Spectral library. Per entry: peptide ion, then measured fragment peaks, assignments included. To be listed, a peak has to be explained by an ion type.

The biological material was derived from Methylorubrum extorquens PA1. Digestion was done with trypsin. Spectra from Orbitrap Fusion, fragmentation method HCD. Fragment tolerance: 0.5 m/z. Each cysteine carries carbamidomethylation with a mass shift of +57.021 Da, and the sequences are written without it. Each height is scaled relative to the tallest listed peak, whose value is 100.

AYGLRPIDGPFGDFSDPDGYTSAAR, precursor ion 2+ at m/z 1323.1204
136.1	3	imm. Y
175.2	4	y1
405.5	3	b4
561.4	10	b5
725.6	43	y7
726.5	17	y7 iso1
886.6	100	b8
887.7	36	b8 iso1
925.6	5	b9-H2O
937.5	79	y9
938.5	55	y9 iso1
989.5	3	b19 2+
1034.6	5	y10-H2O
1052.5	5	y10
1121.3	3	y21 2+
1286.6	14	y12
1287.6	13	y12 iso1
1314.5	13	p-H2O 2+
1359.8	12	b13
1458.7	4	y14
1708.9	20	b16
1759.9	19	y17
1761.0	23	y17 iso1
1921.1	5	b18
1922.0	5	b18 iso1
Probability correct: 99%